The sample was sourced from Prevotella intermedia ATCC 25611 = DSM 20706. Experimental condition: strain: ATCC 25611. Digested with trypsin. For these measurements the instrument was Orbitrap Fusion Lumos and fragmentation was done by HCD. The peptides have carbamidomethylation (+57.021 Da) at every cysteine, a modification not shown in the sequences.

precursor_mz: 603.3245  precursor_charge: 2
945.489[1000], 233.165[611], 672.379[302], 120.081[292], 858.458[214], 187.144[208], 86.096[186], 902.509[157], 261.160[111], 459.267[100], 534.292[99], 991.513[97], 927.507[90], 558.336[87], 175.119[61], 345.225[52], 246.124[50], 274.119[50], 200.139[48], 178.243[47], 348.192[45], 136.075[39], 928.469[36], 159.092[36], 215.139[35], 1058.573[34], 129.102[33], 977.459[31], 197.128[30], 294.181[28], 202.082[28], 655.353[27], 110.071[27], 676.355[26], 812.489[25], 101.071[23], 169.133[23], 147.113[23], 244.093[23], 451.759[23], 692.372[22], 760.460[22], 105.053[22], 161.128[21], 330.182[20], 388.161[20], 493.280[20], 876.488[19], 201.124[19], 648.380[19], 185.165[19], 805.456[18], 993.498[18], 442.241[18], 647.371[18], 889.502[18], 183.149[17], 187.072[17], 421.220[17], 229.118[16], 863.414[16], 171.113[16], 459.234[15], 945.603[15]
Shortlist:
* FISWNVNGLR | 99%
PTMs: none
Calculated monoisotopic mass: 1204.6353 Da
Share of listed intensity explained: 70%
Bond coverage: 8 of 9
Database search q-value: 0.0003
Protein: Exodeoxyribonuclease III (xth, A0A0H5B0A6)
Protein positions: 3-12
Taxon: Prevotella intermedia
Precursor neutral mass: 1204.634 Da
Peak assignments: y1 (175.119) | y3 (345.225) | y4 (459.267) | y5 (558.336) | y6 (672.379) | y7 (858.458) | y8 (945.489) | y9 (1058.573) | b2 (261.160) | b3 (348.192) | y4-NH3 (442.241) | y6-NH3 (655.353) | y7-NH3++ (421.220) | y8-NH3 (928.469) | b3-H2O (330.182) | a2 (233.165) | internal GL (171.113) | internal IS (201.124) | internal SW-CO (246.124) | internal SW (274.119) | internal SWN (388.161) | imm L/I (86.096) | imm F (120.081) | imm W (159.092)